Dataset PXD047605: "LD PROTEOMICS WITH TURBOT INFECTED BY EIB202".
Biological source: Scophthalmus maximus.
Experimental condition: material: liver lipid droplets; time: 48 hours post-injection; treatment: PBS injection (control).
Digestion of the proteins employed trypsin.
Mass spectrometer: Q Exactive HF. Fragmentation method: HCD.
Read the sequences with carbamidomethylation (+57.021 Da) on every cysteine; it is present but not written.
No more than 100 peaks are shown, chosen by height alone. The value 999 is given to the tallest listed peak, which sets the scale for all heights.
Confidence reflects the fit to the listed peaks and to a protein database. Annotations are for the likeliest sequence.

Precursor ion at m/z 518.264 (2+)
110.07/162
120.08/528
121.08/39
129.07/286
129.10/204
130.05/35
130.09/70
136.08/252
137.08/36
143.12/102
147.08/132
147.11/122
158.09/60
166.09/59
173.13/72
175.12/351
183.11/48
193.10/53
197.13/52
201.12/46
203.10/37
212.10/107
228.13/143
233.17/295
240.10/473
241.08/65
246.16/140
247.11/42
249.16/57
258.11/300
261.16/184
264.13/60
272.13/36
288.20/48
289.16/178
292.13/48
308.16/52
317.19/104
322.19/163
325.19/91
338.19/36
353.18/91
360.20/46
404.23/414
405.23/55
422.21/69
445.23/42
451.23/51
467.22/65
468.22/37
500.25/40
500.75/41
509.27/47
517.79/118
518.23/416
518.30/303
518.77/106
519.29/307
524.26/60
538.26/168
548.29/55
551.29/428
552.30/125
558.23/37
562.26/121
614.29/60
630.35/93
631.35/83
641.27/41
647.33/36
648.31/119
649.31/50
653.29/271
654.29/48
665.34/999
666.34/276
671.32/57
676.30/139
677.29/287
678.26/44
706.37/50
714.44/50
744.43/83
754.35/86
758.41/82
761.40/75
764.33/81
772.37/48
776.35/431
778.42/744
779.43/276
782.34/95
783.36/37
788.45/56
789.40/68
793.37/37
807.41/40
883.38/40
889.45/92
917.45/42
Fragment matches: y1 +R 175.12; y2 +A 246.16; y3 +A 317.19; y4 +S 404.23; y5 +F 551.29; y6 +N 665.34; y7 +I 778.42; b2 +EQ 258.11; y1-NH3 158.09; y6-NH3 648.31; y8-NH3 889.45; y8-NH3++ 445.23; b2-H2O 240.10; b2-NH3 241.08; b3-H2O 353.18; b4-H2O 467.22; b5-H2O 614.29; b7-H2O 772.37; internal-IN 228.13; immonium F 120.08; immonium F isotope 121.08; y4 isotope 405.23; y6-NH3 isotope 649.31; y6 isotope 666.34; y7 isotope 779.43
Putative peptide: EQINFSAAR - 0.99
Elemental formula: C44H70N14O15
Calculated mass: 1034.5145 Da
Matched intensity: 43%
Bond coverage: 7 of 8
Measured neutral mass: 1034.513 Da
Probably co-isolated: LSHEGFTEDSEFR/3 at m/z 518.57, with b2 201.12; y3 451.23; y4 538.26; y5 653.29; b6 671.32; y7 883.38